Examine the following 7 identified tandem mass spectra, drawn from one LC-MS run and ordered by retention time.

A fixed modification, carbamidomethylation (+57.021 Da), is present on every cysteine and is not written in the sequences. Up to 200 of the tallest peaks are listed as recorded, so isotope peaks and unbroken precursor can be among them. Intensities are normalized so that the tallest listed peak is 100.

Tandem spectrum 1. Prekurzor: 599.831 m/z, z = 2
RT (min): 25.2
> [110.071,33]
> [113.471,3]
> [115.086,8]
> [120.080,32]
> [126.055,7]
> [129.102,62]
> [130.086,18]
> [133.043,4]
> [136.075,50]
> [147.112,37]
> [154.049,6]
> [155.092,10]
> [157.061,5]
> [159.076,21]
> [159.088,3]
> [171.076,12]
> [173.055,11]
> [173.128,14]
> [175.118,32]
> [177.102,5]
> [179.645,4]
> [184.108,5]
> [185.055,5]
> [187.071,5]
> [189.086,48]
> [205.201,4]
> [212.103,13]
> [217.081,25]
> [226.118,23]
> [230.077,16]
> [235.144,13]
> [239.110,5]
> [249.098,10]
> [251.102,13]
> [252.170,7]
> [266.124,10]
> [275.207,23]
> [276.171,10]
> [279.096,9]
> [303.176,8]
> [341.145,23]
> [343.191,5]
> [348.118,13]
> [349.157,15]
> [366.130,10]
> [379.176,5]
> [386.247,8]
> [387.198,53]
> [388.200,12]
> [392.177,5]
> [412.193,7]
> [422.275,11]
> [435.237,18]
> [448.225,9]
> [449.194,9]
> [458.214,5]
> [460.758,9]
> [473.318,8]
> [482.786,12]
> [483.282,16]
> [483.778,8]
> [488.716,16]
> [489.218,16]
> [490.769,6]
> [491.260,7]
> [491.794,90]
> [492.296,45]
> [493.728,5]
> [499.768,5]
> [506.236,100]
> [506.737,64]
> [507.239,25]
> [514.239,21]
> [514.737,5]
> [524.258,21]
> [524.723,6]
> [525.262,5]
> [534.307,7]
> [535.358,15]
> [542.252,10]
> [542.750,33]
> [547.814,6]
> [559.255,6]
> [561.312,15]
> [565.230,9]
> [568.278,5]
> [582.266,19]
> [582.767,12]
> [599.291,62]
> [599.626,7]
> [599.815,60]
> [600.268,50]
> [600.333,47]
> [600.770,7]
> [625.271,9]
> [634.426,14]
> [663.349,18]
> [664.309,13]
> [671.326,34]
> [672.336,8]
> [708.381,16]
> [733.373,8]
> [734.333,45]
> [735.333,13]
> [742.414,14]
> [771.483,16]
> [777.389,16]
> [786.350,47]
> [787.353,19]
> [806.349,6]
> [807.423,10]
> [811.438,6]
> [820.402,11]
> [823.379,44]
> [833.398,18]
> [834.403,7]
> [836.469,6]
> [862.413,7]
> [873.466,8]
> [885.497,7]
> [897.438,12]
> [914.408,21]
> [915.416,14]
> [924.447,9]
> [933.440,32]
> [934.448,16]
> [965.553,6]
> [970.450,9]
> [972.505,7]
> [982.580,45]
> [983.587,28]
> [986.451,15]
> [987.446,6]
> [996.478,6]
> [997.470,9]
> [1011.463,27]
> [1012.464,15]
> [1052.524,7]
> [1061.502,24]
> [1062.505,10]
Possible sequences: {"SEPNHVIFKK": "very high, 99%"}
PTMs: none
Explained intensity: 27%
Peak assignments: 110.071: imm(H) | 120.080: imm(F) | 129.102: y1-H2O | 130.086: y1-NH3 | 147.112: y1 | 189.086: a2 | 217.081: b2 | 275.207: y2 | 341.145: int(EPN) | 386.247: y6²⁺ | 422.275: y3 | 448.225: int(PNHV) | 483.282: y8-NH3²⁺ | 491.794: y8²⁺ | 492.296: y8²⁺+i | 535.358: y4 | 561.312: int(PNHVI) | 565.230: b5 | 634.426: y5 | 708.381: int(PNHVIF) | 771.483: y6 | 777.389: b7 | 924.447: b8 | 965.553: y8-NH3 | 982.580: y8 | 983.587: y8+i
Probably mixed in: DGGFCEVCKK, 2+, precursor 600.26. Ions: 173.055: b2 | 230.077: b3 | 435.237: y3 | 534.307: y4 | 663.349: y5 | 823.379: y6 | 970.450: y7

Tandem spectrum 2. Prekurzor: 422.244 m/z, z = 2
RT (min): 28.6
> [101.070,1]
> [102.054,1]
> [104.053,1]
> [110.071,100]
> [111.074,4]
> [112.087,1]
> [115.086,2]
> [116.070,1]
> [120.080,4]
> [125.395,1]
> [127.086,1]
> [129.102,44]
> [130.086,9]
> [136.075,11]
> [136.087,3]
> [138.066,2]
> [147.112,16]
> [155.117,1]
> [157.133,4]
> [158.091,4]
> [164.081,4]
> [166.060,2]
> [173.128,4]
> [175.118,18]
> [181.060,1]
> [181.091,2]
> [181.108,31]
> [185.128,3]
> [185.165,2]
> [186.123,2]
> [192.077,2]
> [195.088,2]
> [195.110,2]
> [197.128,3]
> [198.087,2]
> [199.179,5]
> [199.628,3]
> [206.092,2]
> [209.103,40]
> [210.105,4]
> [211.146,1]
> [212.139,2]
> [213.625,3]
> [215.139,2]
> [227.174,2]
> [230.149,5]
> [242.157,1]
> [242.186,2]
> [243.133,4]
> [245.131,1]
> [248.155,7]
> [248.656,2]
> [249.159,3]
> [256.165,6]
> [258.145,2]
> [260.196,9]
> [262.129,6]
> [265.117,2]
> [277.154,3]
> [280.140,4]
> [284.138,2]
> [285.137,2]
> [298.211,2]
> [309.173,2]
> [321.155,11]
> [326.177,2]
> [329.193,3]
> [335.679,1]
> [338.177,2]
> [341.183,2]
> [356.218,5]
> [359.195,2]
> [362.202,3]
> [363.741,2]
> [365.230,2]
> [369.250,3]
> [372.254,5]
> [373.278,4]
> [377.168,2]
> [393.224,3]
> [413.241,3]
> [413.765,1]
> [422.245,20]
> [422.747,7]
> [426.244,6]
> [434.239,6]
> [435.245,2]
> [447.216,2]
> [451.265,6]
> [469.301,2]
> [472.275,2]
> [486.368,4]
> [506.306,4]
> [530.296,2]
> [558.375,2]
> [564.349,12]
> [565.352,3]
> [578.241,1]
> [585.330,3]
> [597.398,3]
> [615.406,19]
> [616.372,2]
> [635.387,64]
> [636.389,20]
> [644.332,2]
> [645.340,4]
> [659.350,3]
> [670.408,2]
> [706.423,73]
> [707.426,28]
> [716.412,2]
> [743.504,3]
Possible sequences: {"HAALLYR": "very high, 99%"}
PTMs: none
Explained intensity: 66%
Peak assignments: 110.071: imm(H) | 111.074: imm(H)+i | 112.087: imm(R-NH3) | 136.075: imm(Y) | 157.133: int(AL-CO) | 158.091: y1-NH3 | 175.118: y1 | 181.108: a2 | 185.128: int(AL) | 199.179: int(LL-CO) | 209.103: b2 | 210.105: b2+i | 227.174: int(LL) | 249.159: int(LY-CO) | 256.165: int(AAL) | 262.129: b3-H2O | 277.154: int(LY) | 280.140: b3 | 298.211: int(ALL) | 321.155: y2-NH3 | 365.230: a4 | 369.250: int(AALL) | 393.224: b4 | 413.241: parent-H2O²⁺ | 422.245: parent²⁺ | 422.747: parent²⁺+i | 434.239: y3-NH3 | 435.245: y3-NH3+i | 451.265: y3 | 506.306: b5 | 564.349: y4 | 565.352: y4+i | 635.387: y5 | 636.389: y5+i | 706.423: y6 | 707.426: y6+i

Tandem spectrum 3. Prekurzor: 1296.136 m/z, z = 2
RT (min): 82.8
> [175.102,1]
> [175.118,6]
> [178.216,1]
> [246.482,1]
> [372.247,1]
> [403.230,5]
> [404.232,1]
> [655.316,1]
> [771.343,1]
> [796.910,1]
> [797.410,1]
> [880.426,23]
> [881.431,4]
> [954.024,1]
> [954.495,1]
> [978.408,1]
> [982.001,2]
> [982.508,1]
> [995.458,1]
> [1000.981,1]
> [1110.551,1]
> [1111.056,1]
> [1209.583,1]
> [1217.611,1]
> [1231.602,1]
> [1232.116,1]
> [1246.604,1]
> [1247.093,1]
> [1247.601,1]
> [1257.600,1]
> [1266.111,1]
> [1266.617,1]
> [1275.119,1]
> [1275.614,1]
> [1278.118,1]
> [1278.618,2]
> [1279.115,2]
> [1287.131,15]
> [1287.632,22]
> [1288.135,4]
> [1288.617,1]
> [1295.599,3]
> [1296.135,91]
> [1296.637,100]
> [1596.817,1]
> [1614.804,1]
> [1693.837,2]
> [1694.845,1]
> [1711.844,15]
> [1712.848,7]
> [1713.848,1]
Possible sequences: {"EIEQEAAVELSQLRDPQHDLDR": "high, 90%"}
PTMs: none
Explained intensity: 93%
Peak assignments: 175.118: y1 | 403.230: y3 | 404.232: y3+i | 655.316: y5 | 771.343: b7 | 796.910: y13²⁺ | 797.410: y13²⁺+i | 880.426: y7 | 881.431: y7+i | 982.001: y17²⁺ | 982.508: y17²⁺+i | 995.458: y8 | 1110.551: y19²⁺ | 1111.056: y19²⁺+i | 1287.131: parent-H2O²⁺ | 1287.632: parent-H2O²⁺+i | 1288.135: parent-H2O²⁺+2i | 1296.135: parent²⁺ | 1296.637: parent²⁺+i | 1596.817: b14 | 1693.837: b15-H2O | 1694.845: b15-H2O+i | 1711.844: b15 | 1712.848: b15+i | 1713.848: b15+2i

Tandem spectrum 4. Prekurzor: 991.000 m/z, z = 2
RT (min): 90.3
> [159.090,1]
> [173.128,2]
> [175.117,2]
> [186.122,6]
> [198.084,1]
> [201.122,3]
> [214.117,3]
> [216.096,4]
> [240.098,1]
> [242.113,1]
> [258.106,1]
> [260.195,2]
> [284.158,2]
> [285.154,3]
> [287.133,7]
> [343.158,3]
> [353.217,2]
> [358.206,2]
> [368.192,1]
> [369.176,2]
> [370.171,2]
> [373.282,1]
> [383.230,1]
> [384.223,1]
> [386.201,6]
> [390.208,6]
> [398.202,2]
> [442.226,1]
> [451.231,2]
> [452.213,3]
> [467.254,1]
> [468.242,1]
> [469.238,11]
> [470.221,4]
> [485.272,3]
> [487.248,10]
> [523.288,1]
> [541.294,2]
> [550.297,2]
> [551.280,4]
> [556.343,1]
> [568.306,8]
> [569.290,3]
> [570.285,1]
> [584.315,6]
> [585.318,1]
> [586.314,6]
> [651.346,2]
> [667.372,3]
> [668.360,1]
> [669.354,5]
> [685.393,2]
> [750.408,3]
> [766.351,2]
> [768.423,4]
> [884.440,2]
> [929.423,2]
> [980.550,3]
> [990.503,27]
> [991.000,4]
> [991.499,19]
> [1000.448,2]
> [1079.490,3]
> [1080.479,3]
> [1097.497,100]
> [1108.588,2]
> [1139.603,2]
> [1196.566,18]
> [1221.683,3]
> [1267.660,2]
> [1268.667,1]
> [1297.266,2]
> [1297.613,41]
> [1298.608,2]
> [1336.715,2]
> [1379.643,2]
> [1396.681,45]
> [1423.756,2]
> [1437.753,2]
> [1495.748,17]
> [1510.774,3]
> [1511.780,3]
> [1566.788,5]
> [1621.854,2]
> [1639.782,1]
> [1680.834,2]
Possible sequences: {"NVEQSSDLQDQLNHLLK": "high, 90%"}
PTMs: none
Explained intensity: 7%
Peak assignments: 186.122: a2 | 214.117: b2 | 260.195: y2 | 343.158: b3 | 373.282: y3 | 884.440: y15²⁺ | 980.550: y8 | 991.000: parent²⁺ | 1221.683: y10 | 1336.715: y11 | 1423.756: y12 | 1510.774: y13 | 1511.780: y13+i

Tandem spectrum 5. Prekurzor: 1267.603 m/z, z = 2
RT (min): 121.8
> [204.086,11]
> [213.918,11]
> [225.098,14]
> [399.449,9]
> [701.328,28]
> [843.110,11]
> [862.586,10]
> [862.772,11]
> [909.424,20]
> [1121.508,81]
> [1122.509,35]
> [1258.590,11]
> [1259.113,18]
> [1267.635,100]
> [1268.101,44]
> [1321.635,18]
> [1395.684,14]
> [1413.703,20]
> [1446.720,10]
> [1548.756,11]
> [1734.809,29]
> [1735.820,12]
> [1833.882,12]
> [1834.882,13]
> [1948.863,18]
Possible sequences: {"HSTIFDVGENLTVPDEFTVEER": "high, 90%"}
PTMs: none
Explained intensity: 59%
Peak assignments: 225.098: b2 | 701.328: b6 | 909.424: y7 | 1121.508: y9 | 1122.509: y9+i | 1258.590: parent-H2O²⁺ | 1259.113: parent-NH3²⁺ | 1321.635: y11 | 1395.684: b13-H2O | 1413.703: b13 | 1548.756: y13 | 1734.809: y15 | 1735.820: y15+i | 1833.882: y16 | 1834.882: y16+i

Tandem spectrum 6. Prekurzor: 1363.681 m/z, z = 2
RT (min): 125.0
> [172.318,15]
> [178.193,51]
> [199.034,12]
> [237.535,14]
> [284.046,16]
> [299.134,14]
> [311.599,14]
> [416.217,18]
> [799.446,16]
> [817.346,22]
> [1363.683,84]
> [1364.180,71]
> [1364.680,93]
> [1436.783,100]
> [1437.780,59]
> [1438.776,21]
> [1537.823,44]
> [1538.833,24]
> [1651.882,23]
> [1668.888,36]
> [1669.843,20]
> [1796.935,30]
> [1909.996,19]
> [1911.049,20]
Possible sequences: {"GSGSAGWDVIQMTPQEIAVNLRPGDK": "high, 90%"}
PTMs: none
Explained intensity: 76%
Peak assignments: 416.217: y4 | 799.446: y7 | 817.346: b9 | 1363.683: parent²⁺ | 1364.180: parent²⁺+i | 1364.680: parent²⁺+2i | 1436.783: y13 | 1437.780: y13+i | 1438.776: y13+2i | 1537.823: y14 | 1538.833: y14+i | 1668.888: y15 | 1796.935: y16 | 1909.996: y17

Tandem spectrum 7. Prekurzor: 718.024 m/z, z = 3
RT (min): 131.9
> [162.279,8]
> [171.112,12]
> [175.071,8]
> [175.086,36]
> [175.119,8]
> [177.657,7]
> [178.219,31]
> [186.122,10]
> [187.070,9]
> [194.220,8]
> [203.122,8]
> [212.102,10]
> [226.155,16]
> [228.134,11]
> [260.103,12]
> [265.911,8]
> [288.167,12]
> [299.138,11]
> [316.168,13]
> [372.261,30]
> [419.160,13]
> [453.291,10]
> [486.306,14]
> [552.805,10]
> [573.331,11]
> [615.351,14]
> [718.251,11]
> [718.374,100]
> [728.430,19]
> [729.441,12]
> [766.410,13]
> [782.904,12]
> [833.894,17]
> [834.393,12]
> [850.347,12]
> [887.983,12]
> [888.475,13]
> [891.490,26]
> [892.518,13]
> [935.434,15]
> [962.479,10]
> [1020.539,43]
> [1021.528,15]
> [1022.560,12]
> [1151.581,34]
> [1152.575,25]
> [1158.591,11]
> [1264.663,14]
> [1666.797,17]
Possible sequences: {"GIIW(+15.99)GEDTLMEYLENPKK": "very high, 98%"}
PTMs: oxidation on W4
Explained intensity: 34%
Peak assignments: 171.112: b2 | 372.261: y3 | 486.306: y4 | 615.351: y5 | 728.430: y6 | 833.894: y14²⁺ | 834.393: y14²⁺+i | 891.490: y7 | 1020.539: y8 | 1151.581: y9 | 1152.575: y9+i | 1264.663: y10 | 1666.797: b14

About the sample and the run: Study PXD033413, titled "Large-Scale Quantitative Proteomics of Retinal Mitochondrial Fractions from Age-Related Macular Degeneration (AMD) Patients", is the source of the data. The specimen is from Homo sapiens. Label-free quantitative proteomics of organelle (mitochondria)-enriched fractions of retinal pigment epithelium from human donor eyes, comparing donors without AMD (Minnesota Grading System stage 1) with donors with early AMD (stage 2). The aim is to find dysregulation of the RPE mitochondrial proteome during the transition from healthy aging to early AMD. Conditions of this sample: material: retinal pigment epithelium, organelle-enriched fraction; clinical group: early AMD (Minnesota Grading System stage 2). Enzymatic digestion was performed using trypsin. Spectrometer: Orbitrap Fusion Lumos.